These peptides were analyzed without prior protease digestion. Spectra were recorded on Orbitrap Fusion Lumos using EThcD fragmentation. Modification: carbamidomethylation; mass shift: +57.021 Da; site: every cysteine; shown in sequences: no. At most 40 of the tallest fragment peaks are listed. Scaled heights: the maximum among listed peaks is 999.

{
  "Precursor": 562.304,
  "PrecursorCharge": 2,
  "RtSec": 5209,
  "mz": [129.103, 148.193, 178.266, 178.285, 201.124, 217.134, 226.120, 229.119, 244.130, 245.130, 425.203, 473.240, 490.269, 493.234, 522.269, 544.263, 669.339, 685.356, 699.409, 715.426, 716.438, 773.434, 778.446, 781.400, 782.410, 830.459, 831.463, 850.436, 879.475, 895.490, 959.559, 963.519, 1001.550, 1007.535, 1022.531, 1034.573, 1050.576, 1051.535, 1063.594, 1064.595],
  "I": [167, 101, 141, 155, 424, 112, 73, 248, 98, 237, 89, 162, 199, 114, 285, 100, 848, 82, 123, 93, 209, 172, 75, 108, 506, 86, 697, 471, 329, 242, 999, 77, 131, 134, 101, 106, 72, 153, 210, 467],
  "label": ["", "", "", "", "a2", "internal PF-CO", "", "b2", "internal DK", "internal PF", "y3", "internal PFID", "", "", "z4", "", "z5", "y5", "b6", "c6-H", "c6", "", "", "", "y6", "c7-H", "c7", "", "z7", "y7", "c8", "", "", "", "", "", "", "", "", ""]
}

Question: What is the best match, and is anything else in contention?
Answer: {"DIIPFIDKY": "confident, 99%"}

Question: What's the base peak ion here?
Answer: The ion at m/z 959.559 is c8, corresponding to the first 8 residues (DIIPFIDK), charge 1+.

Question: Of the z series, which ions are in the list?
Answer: z4, z5 and z7.

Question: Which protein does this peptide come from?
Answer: Set1/Ash2 histone methyltransferase complex subunit ASH2 (ASH2L, Q9UBL3), residues 196 to 204.

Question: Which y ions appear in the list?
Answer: y3, y5, y6 and y7.